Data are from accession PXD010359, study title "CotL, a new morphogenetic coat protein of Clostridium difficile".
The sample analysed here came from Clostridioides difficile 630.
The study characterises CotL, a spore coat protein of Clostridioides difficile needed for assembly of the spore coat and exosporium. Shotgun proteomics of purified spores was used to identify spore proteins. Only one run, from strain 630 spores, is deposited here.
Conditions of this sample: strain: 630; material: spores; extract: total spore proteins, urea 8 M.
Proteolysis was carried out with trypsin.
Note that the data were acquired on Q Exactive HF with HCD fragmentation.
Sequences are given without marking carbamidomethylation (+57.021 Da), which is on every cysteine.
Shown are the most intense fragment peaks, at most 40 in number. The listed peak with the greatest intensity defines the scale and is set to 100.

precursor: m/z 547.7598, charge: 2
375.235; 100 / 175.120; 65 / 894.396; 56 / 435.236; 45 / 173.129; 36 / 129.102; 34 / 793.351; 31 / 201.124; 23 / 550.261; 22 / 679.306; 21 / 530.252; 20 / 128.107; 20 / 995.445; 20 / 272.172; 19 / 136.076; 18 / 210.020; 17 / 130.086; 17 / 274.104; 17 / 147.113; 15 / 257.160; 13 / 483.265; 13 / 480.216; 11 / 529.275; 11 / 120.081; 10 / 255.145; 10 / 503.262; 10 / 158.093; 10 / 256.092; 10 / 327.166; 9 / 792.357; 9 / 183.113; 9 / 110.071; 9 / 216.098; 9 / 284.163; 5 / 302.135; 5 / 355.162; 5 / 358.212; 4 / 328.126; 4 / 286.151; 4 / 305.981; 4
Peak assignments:
* 136.076 = immonium Y
* 158.093 = y1-NH3
* 173.129 = a2
* 175.120 = y1
* 183.113 = b2-H2O
* 201.124 = b2
* 216.098 = internal TN
* 255.145 = y2-NH3
* 272.172 = y2
* 284.163 = b3-H2O
* 435.236 = y3
* 550.261 = y4
* 679.306 = y5
* 793.351 = y6
* 894.396 = y7
* 995.445 = y8
Match: VTTNEDYPR [99%]
Modifications: none | Molecular formula: C46H71N13O18 | Calculated mass: 1093.5040 Da | Precursor mass error: +1.0 ppm | Intensity explained: 52% | Cleavages seen: 8 of 8 | From protein: UvrABC system protein C (uvrC, Q180Q8) | Residues: 105-113 | Precursor neutral mass: 1093.505 Da